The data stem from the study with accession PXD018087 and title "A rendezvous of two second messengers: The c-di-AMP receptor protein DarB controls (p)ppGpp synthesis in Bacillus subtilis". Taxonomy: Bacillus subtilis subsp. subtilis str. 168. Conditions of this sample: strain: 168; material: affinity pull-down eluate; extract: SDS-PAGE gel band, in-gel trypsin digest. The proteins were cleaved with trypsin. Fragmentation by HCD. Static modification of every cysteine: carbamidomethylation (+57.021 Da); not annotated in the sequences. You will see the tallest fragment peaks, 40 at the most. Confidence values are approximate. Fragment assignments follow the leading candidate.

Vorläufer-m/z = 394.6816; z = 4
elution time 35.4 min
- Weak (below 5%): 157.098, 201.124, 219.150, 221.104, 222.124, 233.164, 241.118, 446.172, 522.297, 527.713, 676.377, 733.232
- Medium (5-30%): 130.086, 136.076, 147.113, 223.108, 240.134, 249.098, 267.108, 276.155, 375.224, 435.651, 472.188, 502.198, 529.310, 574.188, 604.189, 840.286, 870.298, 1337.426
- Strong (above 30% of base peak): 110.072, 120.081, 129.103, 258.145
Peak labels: 147.11 [y(1) +K], 276.16 [y(2) +E], 375.22 [y(3) +V], 522.30 [y(4) +F], 604.19 [b(5)], 733.23 [b(6) +E], 870.30 [b(7) +H], 435.65 [b(7)(2+)], 527.71 [b(9)(2+) +IA], 129.10 [y(1)-H2O], 130.09 [y(1)-NH3], 258.15 [y(2)-H2O], 223.11 [a(2)], 201.12 [int LS], 249.10 [int EH-H2O], 267.11 [int EH], 110.07 [immonium H], 120.08 [immonium F], 136.08 [immonium Y]
Candidate sequences:
#1 SYLSDEHIAFVEK + a calcium ion in place of two protons (+37.947 Da) (site open) (90%)
Organism: Bacillus subtilis
Observed mass: 1574.697 Da